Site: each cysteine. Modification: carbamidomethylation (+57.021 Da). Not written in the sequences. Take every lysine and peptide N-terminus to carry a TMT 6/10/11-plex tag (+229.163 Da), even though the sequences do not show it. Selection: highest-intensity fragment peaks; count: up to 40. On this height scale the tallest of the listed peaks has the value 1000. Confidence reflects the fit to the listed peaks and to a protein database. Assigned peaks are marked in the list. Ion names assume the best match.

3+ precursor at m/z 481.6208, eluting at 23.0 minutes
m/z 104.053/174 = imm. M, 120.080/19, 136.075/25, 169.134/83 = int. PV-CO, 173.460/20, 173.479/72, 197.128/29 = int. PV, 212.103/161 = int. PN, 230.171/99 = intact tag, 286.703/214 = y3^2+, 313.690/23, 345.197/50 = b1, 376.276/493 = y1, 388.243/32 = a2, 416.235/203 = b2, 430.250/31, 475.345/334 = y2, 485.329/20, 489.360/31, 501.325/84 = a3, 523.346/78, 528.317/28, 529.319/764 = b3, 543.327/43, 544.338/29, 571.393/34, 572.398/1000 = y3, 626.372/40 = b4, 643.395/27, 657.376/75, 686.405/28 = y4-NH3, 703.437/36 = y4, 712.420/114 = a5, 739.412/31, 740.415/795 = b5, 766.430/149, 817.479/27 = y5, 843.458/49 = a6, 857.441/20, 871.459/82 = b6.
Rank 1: DALPNMPVK [almost certain]
Modified residues: only the fixed ones; Elemental formula: C59[13C]8H113N13[15N]2O17S; Mass error: +2.6 ppm; Matched intensity: 87%; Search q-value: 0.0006; Taxon: Chlamydomonas reinhardtii

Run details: The sample material stems from Chlamydomonas reinhardtii. Sample details: material: extracellular vesicles from culture medium. Digest: trypsin. Recorded with HCD fragmentation (instrument: Orbitrap Fusion).